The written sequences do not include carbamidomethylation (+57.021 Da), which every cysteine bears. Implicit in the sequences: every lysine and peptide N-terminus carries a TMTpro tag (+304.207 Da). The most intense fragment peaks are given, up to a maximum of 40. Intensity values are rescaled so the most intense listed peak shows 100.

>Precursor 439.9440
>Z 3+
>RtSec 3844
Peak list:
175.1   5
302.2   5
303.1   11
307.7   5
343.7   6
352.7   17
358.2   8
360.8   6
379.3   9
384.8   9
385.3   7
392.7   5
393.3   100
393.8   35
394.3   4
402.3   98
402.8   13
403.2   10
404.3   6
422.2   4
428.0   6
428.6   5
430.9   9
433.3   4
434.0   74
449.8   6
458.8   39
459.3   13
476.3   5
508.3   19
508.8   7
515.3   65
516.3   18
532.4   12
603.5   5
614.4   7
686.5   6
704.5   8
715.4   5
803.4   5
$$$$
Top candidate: GAVATVLVQR
Estimated confidence: 0.99
Elemental formula: C52[13C]7H105N15[15N]2O16; Calculated mass: 1316.8101 Da; Precursor error: +0.1 ppm; Bond coverage: 8 of 9; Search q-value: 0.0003; Protein match: Translation initiation factor IF-2 (infB, A0A291QGN2); Residues: 301-310; Stretches of unproven order: G1-A2
Peak identities: 175.1 = y1; 303.1 = y2; 307.7 = y5 2+; 352.7 = b5 2+; 358.2 = y6 2+; 384.8 = y7-H2O 2+; 393.3 = b6-H2O 2+; 393.8 = y7 2+; 402.3 = y3; 433.3 = b2; 434.0 = prec-H2O 3+; 449.8 = b7-H2O 2+; 458.8 = b7 2+; 508.3 = b8 2+; 515.3 = y4; 516.3 = y4 isotope; 532.4 = b3; 603.5 = b4; 614.4 = y5; 686.5 = b5-H2O; 704.5 = b5; 715.4 = y6; 803.4 = b6

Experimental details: The sample was sourced from Streptomyces formicae. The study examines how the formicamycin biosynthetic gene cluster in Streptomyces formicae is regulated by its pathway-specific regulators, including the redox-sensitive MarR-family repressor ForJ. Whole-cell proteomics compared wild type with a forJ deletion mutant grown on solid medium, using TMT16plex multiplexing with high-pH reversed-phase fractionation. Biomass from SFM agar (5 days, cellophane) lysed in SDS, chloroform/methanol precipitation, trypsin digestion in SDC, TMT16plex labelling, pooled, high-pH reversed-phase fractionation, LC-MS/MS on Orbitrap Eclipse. enzyme=trypsin. How were the spectra acquired? On Orbitrap Eclipse, using CID. Fragment masses are of low resolution, good to about 0.5 m/z.